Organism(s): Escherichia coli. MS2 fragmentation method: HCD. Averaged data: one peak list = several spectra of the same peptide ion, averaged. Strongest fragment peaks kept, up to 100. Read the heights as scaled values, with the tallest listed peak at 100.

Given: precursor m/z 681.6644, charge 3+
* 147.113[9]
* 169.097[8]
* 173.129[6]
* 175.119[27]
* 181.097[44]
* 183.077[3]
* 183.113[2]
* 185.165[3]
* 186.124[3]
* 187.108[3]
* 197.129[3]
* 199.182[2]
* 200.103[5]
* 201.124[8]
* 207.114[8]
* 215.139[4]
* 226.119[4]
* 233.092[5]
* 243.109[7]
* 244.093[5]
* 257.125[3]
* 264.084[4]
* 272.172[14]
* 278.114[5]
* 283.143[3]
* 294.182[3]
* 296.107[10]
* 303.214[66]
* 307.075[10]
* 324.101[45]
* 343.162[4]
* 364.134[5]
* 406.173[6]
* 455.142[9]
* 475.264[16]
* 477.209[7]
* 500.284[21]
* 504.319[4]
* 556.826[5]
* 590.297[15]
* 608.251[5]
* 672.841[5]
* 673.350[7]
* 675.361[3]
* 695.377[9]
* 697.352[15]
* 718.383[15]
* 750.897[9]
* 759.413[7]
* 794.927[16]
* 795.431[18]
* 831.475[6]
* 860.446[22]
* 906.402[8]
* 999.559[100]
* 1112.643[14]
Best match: YC(+57.02)MAQNYLPAIKDGDKR
Reliability: 0.99
Modified residues: carbamidomethylation on C2
Fragment annotation: 175.119 = y1 +R | 303.214 = y2 +K | 475.264 = y4 +GD | 718.383 = y6 +KD | 831.475 = y7 +I | 999.559 = y9 +PA | 500.284 = y9(2+) | 1112.643 = y10 +L | 556.826 = y10(2+) | 695.377 = y12(2+) +NY | 759.413 = y13(2+) +Q | 794.927 = y14(2+) +A | 860.446 = y15(2+) +M | 324.101 = b2 +YC(+57.02) | 455.142 = b3 +M | 750.897 = y13-17(2+) | 296.107 = a2 | 169.097 = internal PA | 200.103 = internal AQ | 243.109 = internal QN | 278.114 = internal NY | 406.173 = internal QNY | 477.209 = internal AQNY | 795.431 = y14(2+) M+1